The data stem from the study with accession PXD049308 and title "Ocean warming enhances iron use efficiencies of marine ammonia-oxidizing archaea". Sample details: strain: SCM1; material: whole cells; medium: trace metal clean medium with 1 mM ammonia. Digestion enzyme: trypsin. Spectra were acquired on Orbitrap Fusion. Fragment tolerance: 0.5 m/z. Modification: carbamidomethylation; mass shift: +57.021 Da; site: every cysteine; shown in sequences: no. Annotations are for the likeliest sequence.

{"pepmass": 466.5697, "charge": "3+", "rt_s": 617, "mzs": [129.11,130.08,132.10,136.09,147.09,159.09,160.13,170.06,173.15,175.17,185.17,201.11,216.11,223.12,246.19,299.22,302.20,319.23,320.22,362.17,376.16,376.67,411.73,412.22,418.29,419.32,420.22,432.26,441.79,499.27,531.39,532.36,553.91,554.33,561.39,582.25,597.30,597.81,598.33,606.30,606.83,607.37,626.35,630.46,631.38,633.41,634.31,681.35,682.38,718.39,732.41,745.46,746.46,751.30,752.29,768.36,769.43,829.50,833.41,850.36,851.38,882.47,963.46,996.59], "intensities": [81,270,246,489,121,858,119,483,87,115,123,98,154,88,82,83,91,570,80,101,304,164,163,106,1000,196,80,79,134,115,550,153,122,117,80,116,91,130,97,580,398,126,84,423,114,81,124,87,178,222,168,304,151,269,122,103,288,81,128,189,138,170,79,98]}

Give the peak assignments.
175.17 -> y1, 319.23 -> y3, 418.29 -> y4, 531.39 -> y5, 630.46 -> y6, 745.46 -> y7, 882.47 -> y8, 441.79 -> y8^2, 996.59 -> y9, 606.30 -> y11^2, 768.36 -> b6, 302.20 -> y3-NH3, 963.46 -> b8-NH3, 246.19 -> a2, 159.09 -> imm(W), 419.32 -> y4 isotope, 532.36 -> y5 isotope, 631.38 -> y6 isotope, 746.46 -> y7 isotope

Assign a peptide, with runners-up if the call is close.
WSQNHDVIVGSR
Estimated confidence: 0.99
Other candidates: n/a

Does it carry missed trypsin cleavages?
Missed sites: 0.

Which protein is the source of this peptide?
NADP oxidoreductase coenzyme F420-dependent (Nmar_0180, A9A1V5), residues 20 to 31.

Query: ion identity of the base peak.
That's y4 at m/z 418.29, in other words the last 4 residues (VGSR), charge 1+.

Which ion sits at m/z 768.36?
At m/z 768.36 the ion is b6, which denotes the first 6 residues (WSQNHD), charge 1+.